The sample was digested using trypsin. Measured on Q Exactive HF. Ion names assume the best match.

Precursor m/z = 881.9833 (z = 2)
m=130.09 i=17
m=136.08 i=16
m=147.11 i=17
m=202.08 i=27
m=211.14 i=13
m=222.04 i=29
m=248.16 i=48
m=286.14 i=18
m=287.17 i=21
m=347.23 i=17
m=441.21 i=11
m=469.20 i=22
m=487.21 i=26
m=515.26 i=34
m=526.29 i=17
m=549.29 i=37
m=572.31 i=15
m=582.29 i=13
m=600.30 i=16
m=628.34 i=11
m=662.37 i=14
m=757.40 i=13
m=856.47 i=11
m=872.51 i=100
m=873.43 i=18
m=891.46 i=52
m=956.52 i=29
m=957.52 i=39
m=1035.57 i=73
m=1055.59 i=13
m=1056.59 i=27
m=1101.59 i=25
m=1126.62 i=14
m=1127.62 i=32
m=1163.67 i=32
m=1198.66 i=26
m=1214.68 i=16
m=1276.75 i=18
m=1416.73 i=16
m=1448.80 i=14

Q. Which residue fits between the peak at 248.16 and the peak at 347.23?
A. The distance between the peaks is 99.07, which fits the residue mass of valine (V), 99.07.

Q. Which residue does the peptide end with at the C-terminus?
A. Lysine (K).

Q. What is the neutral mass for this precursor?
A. The m/z less the proton mass (1.00728), all multiplied by 2, is 1761.952 Da.

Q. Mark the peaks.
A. y1 +K = 147.11, y2 +T = 248.16, y3 +V = 347.23, y5 +SD = 549.29, y6 +I = 662.37, y8 +PL = 872.51, y9 +Y = 1035.57, y10 +K = 1163.67, y11 +L = 1276.75, y13 +GD = 1448.80, b3 +SGG = 202.08, b6 +LGD = 487.21, b7 +L = 600.30, b9 +KY = 891.46, b11 +PL = 1101.59, b12 +I = 1214.68, b14 +SD = 1416.73, y1-17 = 130.09, b6-18 = 469.20, b7-18 = 582.29, a7 = 572.31, PL internal = 211.14, PLISD internal = 526.29, imm Y = 136.08

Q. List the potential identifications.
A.
  SGGLGDLKYPLISDVTK (very high)
Likely interfering peptide: DGIDYAAVTVQLPGGER (2+), giving b3 = 286.14, y5 = 515.26, y6 = 628.34, y9 = 956.52, y10 = 1055.59, y11 = 1126.62